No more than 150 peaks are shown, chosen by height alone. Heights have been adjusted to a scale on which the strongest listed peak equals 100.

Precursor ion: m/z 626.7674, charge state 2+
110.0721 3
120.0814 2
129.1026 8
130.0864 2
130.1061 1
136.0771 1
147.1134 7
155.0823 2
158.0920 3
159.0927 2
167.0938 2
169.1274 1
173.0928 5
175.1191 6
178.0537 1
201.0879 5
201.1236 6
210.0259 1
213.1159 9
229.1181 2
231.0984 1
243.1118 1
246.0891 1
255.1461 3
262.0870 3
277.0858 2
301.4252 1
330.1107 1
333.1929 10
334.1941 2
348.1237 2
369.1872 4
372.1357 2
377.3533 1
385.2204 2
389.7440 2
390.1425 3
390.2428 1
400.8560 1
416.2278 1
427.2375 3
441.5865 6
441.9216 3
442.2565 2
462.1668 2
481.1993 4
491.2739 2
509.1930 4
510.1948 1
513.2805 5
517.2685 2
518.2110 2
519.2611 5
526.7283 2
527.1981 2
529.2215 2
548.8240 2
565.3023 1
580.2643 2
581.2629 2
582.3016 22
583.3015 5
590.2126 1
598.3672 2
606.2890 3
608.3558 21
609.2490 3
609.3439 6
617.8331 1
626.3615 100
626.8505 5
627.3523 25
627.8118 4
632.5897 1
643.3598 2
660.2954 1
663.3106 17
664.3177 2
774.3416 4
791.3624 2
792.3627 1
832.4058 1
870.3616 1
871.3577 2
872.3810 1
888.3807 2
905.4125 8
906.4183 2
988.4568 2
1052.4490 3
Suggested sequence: AEM[+15.9949]NQGSGEWK
Estimated probability: 0.99
Modified residues: oxidation on M3
Chemical formula: C51H77N15O20S
Mass error: +1.0 ppm
Bond coverage: 8 of 10
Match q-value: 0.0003
Organism: Danio rerio
Neutral mass: 1251.520 Da
Order not fixed by the main ion series: A1-E2, G8-E9
Peak annotations:
- 129.1026: y1-H2O
- 130.0864: y1-NH3
- 130.1061: y1-H2O iso1
- 147.1134: y1
- 159.0927: imm(W)
- 173.0928: a2
- 201.0879: b2
- 330.1107: b3-H2O
- 333.1929: y2
- 334.1941: y2 iso1
- 348.1237: b3
- 390.1425: int M[+15.9949]NQ
- 462.1668: b4
- 518.2110: y9-NH3++
- 519.2611: y4
- 526.7283: y9++
- 606.2890: y5
- 663.3106: y6
- 664.3177: y6 iso1
- 774.3416: y7-NH3
- 791.3624: y7
- 792.3627: y7 iso1
- 888.3807: y8-NH3
- 905.4125: y8
- 906.4183: y8 iso1
- 988.4568: y9-CH4SO
- 1052.4490: y9

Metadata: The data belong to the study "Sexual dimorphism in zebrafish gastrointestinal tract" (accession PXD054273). The biological material was derived from Danio rerio. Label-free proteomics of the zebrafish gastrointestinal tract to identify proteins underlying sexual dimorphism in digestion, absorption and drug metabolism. The sample: material: gastrointestinal tract. Proteins were digested with trypsin. Fragmentation was carried out by HCD, with Q Exactive HF as the instrument.